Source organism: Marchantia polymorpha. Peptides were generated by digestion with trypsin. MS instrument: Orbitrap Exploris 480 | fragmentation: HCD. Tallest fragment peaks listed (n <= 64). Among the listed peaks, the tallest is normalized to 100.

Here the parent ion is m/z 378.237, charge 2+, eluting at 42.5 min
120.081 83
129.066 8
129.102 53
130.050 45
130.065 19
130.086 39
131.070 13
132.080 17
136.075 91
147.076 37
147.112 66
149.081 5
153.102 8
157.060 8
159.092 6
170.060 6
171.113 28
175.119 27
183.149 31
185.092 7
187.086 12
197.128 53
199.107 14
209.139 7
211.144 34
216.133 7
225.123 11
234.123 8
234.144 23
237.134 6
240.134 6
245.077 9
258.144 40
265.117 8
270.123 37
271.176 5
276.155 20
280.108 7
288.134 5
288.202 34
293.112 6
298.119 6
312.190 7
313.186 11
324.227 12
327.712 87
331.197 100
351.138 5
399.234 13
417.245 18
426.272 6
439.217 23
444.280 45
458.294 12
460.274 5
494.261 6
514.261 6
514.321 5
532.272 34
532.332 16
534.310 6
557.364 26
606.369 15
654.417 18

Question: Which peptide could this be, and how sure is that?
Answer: TPLLPSK - almost certain

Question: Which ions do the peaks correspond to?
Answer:
mz,ion
129.102,y1-H2O
130.086,y1-NH3
147.112,y1
171.113,a2
199.107,b2
216.133,y2-H2O
234.144,y2
312.190,b3
313.186,y3-H2O
324.227,int(PLL)
327.712,y6²⁺
331.197,y3
426.272,y4-H2O
444.280,y4
557.364,y5
654.417,y6

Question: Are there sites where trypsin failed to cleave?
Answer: No.